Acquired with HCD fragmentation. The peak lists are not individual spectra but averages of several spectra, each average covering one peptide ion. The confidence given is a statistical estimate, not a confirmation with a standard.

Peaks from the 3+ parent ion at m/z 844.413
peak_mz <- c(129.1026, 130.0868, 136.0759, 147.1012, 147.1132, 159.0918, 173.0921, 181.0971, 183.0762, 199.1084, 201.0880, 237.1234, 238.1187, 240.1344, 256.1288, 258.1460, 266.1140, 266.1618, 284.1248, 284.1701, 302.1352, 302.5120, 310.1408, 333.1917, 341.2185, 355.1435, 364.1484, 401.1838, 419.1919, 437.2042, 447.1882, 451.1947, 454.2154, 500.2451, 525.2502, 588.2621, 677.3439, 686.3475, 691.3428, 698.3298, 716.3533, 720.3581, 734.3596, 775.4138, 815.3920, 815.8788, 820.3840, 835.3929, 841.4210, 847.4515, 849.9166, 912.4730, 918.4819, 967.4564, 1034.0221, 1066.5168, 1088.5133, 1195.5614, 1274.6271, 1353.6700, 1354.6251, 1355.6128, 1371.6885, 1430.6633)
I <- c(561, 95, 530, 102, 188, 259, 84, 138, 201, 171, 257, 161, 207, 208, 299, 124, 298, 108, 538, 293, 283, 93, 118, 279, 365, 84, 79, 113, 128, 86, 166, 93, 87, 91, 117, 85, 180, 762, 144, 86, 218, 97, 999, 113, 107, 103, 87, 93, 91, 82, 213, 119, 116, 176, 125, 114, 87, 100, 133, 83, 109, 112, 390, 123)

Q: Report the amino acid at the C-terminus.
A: Lysine, written K.

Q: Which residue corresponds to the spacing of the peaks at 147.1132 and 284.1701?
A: The peaks are 137.0569 apart, matching histidine (H) with residue mass 137.0589.

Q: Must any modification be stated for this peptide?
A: Yes, it carries carbamidomethylation on C14.

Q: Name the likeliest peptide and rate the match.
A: EATYPTGLPTEPPC[Carbamidomethyl]VAIPHTDHK - 99%

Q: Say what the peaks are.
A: 147.1132 y1; 284.1701 y2; 500.2451 y4; 734.3596 y6; 847.4515 y7; 918.4819 y8; 1274.6271 y11; 1371.6885 y12; 686.3475 y12^2; 849.9166 y15^2; 1034.0221 y19^2; 201.0880 b2; 302.1352 b3; 129.1026 y1-18; 130.0868 y1-17; 266.1618 y2-18; 716.3533 y6-18; 1353.6700 y12-18; 677.3439 y12-18^2; 183.0762 b2-18; 284.1248 b3-18; 447.1882 b4-18; 815.3920 b8-18; 173.0921 a2; 181.0971 internal PT-18; 199.1084 internal PT; 238.1187 internal PTG-18; 256.1288 internal PTG; 355.1435 internal PPC[Carbamidomethyl]; 419.1919 internal YPTG; 451.1947 internal PHTD; 454.2154 internal PPC[Carbamidomethyl]V; 525.2502 internal PPC[Carbamidomethyl]VA; 588.2621 internal PHTDH; 136.0759 imm Y

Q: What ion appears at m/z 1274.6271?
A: For m/z 1274.6271, the assignment is y11: the last 11 residues (PCVAIPHTDHK), charge 1+.

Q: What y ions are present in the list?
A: y1, y2, y4, y6, y7, y8, y11, y12, y15 and y19.

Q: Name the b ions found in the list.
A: b2 and b3.